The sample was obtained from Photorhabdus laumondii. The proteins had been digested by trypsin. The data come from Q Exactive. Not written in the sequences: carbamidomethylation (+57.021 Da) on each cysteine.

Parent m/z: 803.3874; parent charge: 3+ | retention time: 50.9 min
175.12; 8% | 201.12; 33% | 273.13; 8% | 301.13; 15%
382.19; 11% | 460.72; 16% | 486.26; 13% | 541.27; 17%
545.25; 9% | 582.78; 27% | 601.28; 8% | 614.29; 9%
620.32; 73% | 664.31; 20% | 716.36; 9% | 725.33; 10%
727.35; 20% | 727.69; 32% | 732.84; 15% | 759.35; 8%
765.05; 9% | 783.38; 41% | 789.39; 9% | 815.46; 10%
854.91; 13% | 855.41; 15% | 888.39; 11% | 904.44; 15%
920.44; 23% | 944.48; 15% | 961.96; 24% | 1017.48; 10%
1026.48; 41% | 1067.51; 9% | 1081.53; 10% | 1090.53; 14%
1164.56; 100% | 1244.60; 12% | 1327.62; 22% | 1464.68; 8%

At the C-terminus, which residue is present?
R, arginine.

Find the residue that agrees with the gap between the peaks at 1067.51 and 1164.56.
A gap of 97.05 fits proline (P), residue mass 97.05.

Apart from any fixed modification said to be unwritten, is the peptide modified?
No reportable modification.

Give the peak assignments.
y1 = 175.12 | y5 = 620.32 | y6 = 783.38 | y7 = 920.44 | y7^2 = 460.72 | y8 = 1067.51 | y9 = 1164.56 | y9^2 = 582.78 | y10 = 1327.62 | y10^2 = 664.31 | y11 = 1464.68 | y11^2 = 732.84 | y12^2 = 789.39 | y13^2 = 854.91 | y14^2 = 904.44 | y15^2 = 961.96 | y16^2 = 1026.48 | y17^2 = 1090.53 | y17^3 = 727.35 | y18^3 = 765.05 | b4 = 486.26 | b5 = 601.28 | b8 = 944.48 | b9 = 1081.53 | b9^2 = 541.27 | b10 = 1244.60 | y16-H2O^2 = 1017.48 | b10-NH3^2 = 614.29 | a2 = 201.12 | int. HY-CO = 273.13 | int. HY = 301.13 | int. MLH = 382.19 | int. MLHY = 545.25 | y17^3 isotope = 727.69 | y13^2 isotope = 855.41

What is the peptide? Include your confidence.
1. DLKEDVMLHYPFHYPSNFR - very strong, 99%